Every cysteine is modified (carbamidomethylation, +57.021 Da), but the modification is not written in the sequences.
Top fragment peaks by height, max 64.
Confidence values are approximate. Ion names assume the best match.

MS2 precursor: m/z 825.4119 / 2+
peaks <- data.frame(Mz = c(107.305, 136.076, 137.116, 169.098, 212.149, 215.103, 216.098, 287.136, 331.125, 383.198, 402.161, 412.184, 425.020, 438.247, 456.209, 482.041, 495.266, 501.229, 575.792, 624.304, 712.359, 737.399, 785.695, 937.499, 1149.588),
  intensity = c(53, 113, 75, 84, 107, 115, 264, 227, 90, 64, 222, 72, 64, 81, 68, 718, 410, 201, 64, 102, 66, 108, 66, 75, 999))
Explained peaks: [(137.116, "y1-H2O"), (169.098, "int(AP)"), (212.149, "y2"), (215.103, "b2"), (216.098, "int(TN)"), (287.136, "int(TNA)"), (331.125, "int(DTN)"), (402.161, "int(DTNA)"), (412.184, "b4-H2O"), (438.247, "y4"), (495.266, "y5"), (501.229, "b5"), (624.304, "y6"), (737.399, "y7"), (937.499, "y9"), (1149.588, "y11")]
Best match: VDTNAPDLSLEGPEGK[Label:13C(6)15N(2)]
Probability: 0.99
Other possibilities: -
Mods: a heavy SILAC label on K16
Formula: C63[13C]6H112N16[15N]2O28
Calculated monoisotopic mass: 1648.8035 Da
Backbone bonds with an ion: 8 of 15

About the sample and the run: Experimental condition: organism: Homo sapiens; hepatitis C virus; strain: Huh7.5; material: cell lysate streptavidin pull-down; extract: biotinylated proteins, streptavidin enrichment, in-gel trypsin digest. Protease used: trypsin. MS/MS on Q Exactive, fragmentation by HCD.